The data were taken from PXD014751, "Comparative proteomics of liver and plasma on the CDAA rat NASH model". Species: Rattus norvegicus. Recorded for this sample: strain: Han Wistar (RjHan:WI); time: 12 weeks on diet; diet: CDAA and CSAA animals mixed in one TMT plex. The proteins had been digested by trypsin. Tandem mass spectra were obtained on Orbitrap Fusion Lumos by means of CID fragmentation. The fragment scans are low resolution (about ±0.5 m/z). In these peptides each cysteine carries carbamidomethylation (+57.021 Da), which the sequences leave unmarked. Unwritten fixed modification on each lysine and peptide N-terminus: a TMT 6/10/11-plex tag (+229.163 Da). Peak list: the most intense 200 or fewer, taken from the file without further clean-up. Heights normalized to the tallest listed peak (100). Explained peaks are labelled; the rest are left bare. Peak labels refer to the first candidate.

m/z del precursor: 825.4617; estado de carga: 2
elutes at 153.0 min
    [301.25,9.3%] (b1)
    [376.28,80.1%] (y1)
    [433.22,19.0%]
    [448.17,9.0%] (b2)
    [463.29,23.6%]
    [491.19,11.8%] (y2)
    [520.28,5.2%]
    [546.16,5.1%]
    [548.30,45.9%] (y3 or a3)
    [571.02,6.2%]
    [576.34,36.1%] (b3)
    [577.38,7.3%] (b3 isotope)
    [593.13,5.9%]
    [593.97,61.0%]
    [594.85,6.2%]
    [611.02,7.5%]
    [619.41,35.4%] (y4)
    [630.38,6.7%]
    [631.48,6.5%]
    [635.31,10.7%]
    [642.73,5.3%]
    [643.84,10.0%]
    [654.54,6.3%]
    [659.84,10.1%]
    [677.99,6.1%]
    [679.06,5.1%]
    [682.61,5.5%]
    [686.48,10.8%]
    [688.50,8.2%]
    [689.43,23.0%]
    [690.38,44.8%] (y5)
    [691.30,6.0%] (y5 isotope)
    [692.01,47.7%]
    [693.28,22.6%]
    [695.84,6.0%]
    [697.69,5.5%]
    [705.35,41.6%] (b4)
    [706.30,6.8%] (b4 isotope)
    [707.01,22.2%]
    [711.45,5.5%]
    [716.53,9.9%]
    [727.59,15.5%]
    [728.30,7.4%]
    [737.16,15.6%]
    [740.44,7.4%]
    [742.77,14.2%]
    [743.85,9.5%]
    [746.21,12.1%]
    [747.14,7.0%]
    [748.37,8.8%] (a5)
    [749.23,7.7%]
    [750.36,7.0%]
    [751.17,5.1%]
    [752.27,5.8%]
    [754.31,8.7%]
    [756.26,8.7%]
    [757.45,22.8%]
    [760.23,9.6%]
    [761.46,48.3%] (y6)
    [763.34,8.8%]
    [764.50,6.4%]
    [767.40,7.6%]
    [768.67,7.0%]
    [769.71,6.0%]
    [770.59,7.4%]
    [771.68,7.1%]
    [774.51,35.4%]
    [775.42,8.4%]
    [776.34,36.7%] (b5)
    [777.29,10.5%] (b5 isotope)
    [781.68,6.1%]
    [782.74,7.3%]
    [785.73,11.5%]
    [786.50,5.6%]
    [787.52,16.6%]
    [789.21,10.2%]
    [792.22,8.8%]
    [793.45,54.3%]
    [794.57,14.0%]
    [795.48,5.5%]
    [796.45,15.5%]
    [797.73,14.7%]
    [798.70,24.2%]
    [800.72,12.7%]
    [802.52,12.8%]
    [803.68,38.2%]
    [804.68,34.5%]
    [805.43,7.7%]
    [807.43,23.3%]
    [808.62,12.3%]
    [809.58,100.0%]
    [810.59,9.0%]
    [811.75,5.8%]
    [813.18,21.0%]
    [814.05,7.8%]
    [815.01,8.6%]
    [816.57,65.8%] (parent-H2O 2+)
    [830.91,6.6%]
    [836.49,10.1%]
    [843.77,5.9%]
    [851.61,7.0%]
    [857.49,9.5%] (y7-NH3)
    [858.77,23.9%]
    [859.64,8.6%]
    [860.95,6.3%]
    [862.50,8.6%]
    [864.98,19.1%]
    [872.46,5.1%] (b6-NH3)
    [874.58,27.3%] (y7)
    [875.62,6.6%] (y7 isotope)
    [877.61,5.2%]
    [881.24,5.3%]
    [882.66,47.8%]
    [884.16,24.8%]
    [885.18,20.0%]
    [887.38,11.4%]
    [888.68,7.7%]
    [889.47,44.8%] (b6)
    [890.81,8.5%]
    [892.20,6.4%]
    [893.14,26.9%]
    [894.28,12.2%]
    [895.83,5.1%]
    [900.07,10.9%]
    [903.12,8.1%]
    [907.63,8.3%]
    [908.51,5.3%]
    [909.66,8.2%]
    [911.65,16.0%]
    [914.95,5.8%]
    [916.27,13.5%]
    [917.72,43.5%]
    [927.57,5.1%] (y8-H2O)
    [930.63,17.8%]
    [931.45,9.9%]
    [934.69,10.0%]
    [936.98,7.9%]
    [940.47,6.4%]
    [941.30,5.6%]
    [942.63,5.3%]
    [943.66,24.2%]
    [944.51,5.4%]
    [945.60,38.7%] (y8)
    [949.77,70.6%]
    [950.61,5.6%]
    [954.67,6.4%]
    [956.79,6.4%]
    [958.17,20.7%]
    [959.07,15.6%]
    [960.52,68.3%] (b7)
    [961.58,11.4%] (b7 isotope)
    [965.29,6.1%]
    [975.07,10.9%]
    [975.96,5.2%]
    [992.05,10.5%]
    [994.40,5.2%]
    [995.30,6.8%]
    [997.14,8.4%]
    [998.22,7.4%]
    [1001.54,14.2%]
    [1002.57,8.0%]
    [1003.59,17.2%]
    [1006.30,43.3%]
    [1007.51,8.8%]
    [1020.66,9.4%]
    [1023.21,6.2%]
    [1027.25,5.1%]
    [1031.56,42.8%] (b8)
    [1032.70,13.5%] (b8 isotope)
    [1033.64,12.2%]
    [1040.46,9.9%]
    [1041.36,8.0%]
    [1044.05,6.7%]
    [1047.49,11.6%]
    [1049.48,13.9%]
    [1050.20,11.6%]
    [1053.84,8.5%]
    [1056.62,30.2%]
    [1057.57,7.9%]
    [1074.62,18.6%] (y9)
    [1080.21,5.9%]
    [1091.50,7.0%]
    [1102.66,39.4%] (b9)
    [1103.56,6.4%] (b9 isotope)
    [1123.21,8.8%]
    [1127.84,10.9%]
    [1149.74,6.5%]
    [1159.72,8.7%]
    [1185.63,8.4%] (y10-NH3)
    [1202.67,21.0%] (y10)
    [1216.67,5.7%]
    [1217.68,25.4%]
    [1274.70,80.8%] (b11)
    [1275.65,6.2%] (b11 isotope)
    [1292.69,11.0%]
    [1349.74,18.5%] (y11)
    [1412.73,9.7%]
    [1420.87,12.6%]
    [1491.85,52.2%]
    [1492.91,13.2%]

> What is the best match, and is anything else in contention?
#1 AFQEALAAAGDK, secure

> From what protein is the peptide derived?
Thioredoxin (Txn, P11232), residues 10 to 21; the same sequence is also encoded elsewhere (other genes: 1).